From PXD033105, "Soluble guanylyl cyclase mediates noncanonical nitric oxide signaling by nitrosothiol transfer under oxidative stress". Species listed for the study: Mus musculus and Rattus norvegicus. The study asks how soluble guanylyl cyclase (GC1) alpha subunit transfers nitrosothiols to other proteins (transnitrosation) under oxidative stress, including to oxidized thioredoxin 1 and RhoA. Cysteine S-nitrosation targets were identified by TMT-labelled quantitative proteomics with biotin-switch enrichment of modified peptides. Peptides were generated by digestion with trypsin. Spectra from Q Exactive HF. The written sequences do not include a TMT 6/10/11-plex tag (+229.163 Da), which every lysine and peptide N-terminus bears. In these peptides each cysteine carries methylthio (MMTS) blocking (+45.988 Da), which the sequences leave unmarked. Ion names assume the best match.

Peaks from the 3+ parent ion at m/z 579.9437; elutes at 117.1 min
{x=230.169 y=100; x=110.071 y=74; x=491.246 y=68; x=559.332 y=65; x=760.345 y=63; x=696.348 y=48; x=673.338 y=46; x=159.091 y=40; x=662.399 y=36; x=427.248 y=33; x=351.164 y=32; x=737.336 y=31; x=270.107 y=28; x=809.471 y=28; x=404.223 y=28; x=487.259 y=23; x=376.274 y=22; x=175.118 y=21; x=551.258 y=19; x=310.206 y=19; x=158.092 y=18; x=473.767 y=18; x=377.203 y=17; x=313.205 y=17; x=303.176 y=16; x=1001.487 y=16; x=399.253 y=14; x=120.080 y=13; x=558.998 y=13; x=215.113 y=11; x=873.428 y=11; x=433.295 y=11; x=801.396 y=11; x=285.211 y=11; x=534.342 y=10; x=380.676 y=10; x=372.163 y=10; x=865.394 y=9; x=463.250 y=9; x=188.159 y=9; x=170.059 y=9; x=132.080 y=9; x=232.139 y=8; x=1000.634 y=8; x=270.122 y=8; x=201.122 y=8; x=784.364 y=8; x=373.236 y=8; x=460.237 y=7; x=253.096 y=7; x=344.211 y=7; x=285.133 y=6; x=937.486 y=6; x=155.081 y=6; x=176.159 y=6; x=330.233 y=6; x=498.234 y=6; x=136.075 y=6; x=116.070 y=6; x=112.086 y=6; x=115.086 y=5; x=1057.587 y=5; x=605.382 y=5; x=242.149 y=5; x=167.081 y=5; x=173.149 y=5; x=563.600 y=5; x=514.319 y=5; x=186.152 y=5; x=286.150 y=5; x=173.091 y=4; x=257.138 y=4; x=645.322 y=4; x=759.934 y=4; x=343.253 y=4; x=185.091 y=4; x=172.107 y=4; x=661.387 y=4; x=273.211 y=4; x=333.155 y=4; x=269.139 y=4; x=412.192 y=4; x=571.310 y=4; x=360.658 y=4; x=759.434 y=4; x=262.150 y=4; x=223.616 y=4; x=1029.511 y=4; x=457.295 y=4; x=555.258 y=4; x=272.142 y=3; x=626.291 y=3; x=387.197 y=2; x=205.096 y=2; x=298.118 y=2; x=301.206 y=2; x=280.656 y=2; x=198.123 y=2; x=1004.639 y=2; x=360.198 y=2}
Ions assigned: y1 +R at 175.118, y2 +G at 232.139, y3 +A at 303.176, y4 +T at 404.223, y5 +M(ox) at 551.258, y6 +W at 737.336, y7 +Q at 865.394, b1 +M(ox) at 377.203, b2 +N at 491.246, b4 +PG at 645.322, b5 +D at 760.345, b6 +L at 873.428, b7 +Q at 1001.487, y1-NH3 at 158.092, y2-NH3 at 215.113, y3-NH3 at 286.150, y4-NH3 at 387.197, y5-CH4SO at 487.259, y6-CH4SO at 673.338, y6-NH3^2 at 360.658, y7-CH4SO at 801.396, y9-CH4SO at 1029.511, b2-CH4SO at 427.248, b5-CH4SO at 696.348, b7-CH4SO at 937.486, a2 at 463.250, internal PGD at 270.107, imm. R-NH3 at 112.086, imm. W at 159.091, tag ion at 230.169
Proposed peptide: M(ox)NPGDLQWM(ox)TAGR
ID confidence: 99%
Modifications: oxidation on M1 and oxidation on M9 | Calculated monoisotopic mass: 1736.8177 Da | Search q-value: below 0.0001 | Precursor neutral mass: 1736.809 Da | Order not fixed by the main ion series: P3-G4